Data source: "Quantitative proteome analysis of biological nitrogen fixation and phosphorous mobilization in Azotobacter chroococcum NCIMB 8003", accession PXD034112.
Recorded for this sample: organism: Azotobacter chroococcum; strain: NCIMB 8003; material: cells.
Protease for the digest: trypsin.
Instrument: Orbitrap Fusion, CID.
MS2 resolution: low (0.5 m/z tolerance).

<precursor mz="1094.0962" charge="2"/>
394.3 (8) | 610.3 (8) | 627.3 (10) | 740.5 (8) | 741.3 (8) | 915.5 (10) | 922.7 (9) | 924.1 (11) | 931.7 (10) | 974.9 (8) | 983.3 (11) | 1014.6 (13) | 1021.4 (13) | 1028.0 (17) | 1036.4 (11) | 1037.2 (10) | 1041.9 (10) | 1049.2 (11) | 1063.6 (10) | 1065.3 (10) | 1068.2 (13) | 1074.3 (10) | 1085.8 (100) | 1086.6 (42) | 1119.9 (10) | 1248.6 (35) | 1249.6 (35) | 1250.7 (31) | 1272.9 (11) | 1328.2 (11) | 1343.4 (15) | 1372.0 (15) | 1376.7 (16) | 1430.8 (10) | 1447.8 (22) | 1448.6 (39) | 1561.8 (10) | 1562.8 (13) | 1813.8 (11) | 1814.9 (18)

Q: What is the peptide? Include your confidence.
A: SALQQVIAQYPGSSAAQLAQR
Conf.: 0.99

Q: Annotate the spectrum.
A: [(610.3, "b6-NH3"), (627.3, "b6"), (740.5, "b7"), (931.7, "y9"), (1248.6, "y12"), (1343.4, "b13"), (1376.7, "y13"), (1430.8, "b14"), (1447.8, "y14"), (1813.8, "b18")]

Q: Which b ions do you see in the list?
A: b6, b7, b13, b14 and b18.